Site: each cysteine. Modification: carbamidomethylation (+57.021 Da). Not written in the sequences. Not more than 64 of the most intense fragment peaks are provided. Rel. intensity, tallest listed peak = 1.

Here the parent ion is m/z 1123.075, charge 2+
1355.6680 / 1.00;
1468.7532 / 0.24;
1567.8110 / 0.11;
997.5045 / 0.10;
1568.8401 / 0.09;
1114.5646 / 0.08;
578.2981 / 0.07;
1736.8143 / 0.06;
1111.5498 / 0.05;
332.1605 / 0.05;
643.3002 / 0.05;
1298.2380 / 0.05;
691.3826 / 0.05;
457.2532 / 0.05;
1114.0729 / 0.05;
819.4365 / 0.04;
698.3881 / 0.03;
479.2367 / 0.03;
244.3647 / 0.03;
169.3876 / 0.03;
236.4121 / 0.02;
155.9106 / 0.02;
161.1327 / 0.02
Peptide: QAPFSFVLPFNPSDIQPNAR
Certainty: 0.90
Modified residues: none | Formula: C104H153N27O29 | Calculated mass: 2244.1328 Da | Explained intensity: 81% | Backbone bonds with an ion: 7 of 19 | Measured neutral mass: 2244.135 Da | Order not shown by the fragments: Q1-F6, P9-F10, P12-D14, I15-Q16, P17-R20
Peaks accounted for: [(332.1605, "int. PFS"), (457.2532, "y_4"), (578.2981, "int. PFSFV"), (691.3826, "int. PFSFVL"), (698.3881, "y_6"), (997.5045, "y_9"), (1111.5498, "y_10"), (1114.0729, "prec-H2O++"), (1114.5646, "prec-NH3++"), (1355.6680, "y_12"), (1468.7532, "y_13"), (1567.8110, "y_14")]

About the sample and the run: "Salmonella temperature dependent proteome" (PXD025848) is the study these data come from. The sample originates from Salmonella enterica subsp. enterica serovar Typhimurium str. 14028S. Conditions of this sample: strain: 14028s (NCTC 12023); genotype: wild type; material: whole cell lysate; treatment: growth temperature 20 °C; medium: LB medium. Peptides were produced with trypsin as the protease. The instrument was Q Exactive.